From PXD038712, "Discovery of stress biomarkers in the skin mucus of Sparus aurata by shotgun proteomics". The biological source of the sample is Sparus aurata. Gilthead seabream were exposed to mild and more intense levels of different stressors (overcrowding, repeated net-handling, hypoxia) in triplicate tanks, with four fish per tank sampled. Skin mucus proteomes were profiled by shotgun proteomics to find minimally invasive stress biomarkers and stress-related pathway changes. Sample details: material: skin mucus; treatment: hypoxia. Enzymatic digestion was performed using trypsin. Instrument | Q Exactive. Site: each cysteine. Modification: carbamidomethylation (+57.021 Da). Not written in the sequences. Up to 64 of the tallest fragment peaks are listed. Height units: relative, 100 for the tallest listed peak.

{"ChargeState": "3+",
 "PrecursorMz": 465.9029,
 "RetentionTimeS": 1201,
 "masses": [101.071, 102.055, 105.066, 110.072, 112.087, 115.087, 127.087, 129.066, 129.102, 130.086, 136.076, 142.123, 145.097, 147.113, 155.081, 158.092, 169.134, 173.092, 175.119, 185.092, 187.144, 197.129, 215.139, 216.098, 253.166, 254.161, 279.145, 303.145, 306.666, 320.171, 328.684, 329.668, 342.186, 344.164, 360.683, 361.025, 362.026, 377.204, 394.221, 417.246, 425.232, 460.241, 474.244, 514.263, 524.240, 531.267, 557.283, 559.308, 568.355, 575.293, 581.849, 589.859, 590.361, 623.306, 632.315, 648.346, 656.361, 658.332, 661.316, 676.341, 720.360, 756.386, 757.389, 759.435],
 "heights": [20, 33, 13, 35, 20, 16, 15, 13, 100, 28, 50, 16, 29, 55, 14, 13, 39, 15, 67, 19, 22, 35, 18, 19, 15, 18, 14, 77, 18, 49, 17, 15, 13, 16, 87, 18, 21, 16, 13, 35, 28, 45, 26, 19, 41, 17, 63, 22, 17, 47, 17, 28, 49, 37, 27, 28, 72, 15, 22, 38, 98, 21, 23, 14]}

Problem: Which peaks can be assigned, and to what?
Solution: 102.055 -> E immonium; 112.087 -> R-NH3 immonium; 129.102 -> y1-H2O; 130.086 -> y1-NH3; 136.076 -> Y immonium; 147.113 -> y1; 279.145 -> b5-H2O²⁺; 303.145 -> b2-NH3; 320.171 -> b2; 328.684 -> y6-CH4SO²⁺; 329.668 -> b6-H2O²⁺; 344.164 -> int PVM[Oxidation]; 360.683 -> y6²⁺; 377.204 -> y3; 460.241 -> y4-CH4SO; 474.244 -> b4; 524.240 -> y4; 557.283 -> b5-H2O; 559.308 -> y5-CH4SO; 575.293 -> b5; 623.306 -> y5; 648.346 -> a6; 656.361 -> y6-CH4SO; 658.332 -> b6-H2O; 676.341 -> b6; 720.360 -> y6

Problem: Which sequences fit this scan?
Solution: YRPGTTPVM[Oxidation]TEK (firm)